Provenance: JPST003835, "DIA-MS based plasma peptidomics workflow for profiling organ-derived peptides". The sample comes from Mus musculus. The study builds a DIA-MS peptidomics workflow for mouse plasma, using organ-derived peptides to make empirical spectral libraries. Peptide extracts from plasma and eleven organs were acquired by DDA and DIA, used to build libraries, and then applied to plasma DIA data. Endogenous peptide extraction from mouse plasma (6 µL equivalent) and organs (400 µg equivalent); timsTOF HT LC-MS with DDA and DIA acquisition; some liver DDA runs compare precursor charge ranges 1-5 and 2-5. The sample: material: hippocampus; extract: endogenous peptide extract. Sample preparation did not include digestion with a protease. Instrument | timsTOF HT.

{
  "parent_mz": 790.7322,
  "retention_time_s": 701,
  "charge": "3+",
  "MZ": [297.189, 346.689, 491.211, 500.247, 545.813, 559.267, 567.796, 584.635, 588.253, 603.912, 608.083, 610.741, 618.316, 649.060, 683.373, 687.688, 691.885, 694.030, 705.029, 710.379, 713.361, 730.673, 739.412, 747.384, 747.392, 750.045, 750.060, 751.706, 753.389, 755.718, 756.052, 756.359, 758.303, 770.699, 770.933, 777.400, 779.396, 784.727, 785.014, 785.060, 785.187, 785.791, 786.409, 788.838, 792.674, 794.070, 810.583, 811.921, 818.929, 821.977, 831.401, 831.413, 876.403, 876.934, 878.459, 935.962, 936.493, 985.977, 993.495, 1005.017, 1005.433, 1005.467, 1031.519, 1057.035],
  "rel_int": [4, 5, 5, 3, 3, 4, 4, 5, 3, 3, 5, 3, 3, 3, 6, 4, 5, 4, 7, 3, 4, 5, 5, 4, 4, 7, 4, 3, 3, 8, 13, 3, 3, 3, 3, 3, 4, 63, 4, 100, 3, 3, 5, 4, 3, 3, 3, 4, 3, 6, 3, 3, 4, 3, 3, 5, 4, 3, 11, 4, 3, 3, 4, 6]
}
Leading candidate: QEKNPLPSKETIEQEKQAGES [highly likely, 90%]
Mods: none
Elemental formula: C99H164N28O39
Mass error: +1.6 ppm
Explained intensity: 53%
Cleavages seen: 7 of 20
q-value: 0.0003
Residues the ladder does not order: Q1-E2, K3-N4, P5-L6, P7-I12, E15-K16, Q17-S21
Peaks accounted for:
ion	m/z
b6-H2O++	346.689
y5	491.211
b4	500.247
b10-NH3++	567.796
b11-NH3++	618.316
b12++	683.373
y19+++	705.029
b6	710.379
prec-H2O+++	784.727
prec-NH3+++	785.060
b14++	811.921
y8	876.403
y16-H2O++	878.459
y17++	935.962
y9	1005.433
b18-NH3++	1031.519
y19++	1057.035